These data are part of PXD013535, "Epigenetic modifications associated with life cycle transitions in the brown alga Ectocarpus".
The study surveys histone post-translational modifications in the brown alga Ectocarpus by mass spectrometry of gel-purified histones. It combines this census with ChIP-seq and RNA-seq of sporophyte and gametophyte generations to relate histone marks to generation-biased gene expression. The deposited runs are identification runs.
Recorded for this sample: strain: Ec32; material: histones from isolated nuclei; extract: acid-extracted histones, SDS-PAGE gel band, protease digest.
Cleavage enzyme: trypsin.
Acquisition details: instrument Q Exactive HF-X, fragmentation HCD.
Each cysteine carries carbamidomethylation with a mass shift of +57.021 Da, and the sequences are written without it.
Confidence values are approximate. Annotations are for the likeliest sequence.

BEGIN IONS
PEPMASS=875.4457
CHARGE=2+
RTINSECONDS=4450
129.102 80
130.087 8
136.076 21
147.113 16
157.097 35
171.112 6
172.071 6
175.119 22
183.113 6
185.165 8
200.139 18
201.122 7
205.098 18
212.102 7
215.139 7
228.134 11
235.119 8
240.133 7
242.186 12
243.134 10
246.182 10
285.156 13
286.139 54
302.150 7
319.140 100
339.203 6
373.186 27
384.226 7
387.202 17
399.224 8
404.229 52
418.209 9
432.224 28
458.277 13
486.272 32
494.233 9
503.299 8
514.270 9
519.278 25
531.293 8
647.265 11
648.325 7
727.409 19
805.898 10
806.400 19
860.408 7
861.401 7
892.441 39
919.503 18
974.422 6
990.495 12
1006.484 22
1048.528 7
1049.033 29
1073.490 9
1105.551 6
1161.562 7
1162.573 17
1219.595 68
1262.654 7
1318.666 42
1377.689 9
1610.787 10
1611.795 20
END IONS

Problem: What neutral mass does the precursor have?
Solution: It comes to 1748.877 Da, via (m/z − 1.00728) × 2.

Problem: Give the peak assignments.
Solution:
y1+: 147.11
y2+: 246.18
y5+: 519.28
y6+: 648.33
y8+: 892.44
y9+: 1006.48
y10+: 1105.55
y11+: 1162.57
y12+: 1219.60
y13+: 1318.67
b2+: 205.10
b3+: 319.14
b4+: 432.22
b5+: 531.29
y1-H2O+: 129.10
y1-NH3+: 130.09
b5-NH3+: 514.27
a4+: 404.23
a5+: 503.30
int. GNI: 285.16
int. GNIV: 384.23
int. PFEGTD: 647.27

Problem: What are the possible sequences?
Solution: FGNIVGGVNPFEGTDVK
Assignment confidence: 99%
Probable co-eluting peptide: GVELKPGFALPHDENVGAVVVGFDR, charge 3, m/z 874.79; its peaks: b2+ 157.10, y1+ 175.12, b3+ 286.14, b4+ 399.22, y4+ 494.23, y9+ 919.50, y15+ 1610.79